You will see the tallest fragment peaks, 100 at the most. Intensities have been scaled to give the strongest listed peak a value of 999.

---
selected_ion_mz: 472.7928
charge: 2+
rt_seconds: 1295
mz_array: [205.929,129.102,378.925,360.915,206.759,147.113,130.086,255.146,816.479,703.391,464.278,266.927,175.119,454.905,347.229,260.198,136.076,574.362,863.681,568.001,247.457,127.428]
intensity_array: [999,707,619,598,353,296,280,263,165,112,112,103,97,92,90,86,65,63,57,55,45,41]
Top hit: KLENLSIK [99%]
Mods: none
Theoretical neutral mass: 943.5702 Da
Matched intensity: 36%
Bond coverage: 6 of 7
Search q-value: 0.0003
Source protein: Rubrerythrin diiron-binding domain-containing protein (PF1196, Q8U1L0)
Position in protein: 10-17
Taxon: Pyrococcus furiosus
Order taken from the database: N4-L5
Peak identities: y1-H2O at 129.102 | y1 at 147.113 | y1-NH3 at 130.086 | y7 at 816.479 | y6 at 703.391 | precursor-NH3²⁺ at 464.278 | y3 at 347.229 | y2 at 260.198 | y5 at 574.362

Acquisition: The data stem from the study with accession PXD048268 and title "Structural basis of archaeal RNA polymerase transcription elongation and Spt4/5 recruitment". Biological source: Pyrococcus furiosus. Conditions of this sample: strain: HisOnly; material: His-tag affinity eluate from cell lysate; genotype: plasmid expressing 6xHis-tag only; treatment: pulldown bait: His-tag only (control); time: 12 hours growth; medium: half-strength SME with yeast extract, peptone, pyruvate; setting: 95 °C, anaerobic. Digestion enzyme: trypsin. The peptides were measured on Q Exactive HF.